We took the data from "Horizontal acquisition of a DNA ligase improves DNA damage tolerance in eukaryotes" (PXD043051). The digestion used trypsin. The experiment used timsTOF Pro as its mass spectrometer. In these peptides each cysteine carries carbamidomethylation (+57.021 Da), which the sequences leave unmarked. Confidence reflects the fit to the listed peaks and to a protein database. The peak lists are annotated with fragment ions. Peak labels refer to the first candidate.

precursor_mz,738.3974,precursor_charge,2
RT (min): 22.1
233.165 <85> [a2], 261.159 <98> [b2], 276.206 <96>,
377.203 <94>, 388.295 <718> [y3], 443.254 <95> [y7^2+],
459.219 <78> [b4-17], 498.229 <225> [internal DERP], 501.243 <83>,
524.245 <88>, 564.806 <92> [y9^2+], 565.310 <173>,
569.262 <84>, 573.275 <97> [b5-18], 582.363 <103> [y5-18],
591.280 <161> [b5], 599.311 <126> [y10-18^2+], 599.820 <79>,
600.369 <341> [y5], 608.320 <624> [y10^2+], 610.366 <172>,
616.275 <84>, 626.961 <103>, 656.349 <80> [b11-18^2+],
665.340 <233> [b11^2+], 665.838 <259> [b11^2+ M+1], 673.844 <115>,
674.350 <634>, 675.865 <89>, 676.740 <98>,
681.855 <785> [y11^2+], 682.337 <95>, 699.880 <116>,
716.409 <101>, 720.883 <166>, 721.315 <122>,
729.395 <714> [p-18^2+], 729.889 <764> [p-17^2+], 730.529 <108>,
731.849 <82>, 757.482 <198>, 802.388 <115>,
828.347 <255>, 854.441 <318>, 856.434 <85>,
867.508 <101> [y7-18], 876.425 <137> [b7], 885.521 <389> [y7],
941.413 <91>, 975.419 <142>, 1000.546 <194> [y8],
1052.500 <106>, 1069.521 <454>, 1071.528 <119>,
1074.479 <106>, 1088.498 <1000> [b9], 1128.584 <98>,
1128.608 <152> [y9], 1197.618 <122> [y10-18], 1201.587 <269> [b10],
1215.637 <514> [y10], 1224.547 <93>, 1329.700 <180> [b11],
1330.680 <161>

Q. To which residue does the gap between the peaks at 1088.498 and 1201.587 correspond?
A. The gap is 113.089, which matches leucine or isoleucine (L/I), residue mass 113.084.

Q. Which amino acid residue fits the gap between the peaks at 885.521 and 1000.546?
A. The observed gap, 115.025, agrees with the residue mass of aspartate (D), 115.027.

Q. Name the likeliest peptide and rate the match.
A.
#1 LFSQDERPDIKK	0.99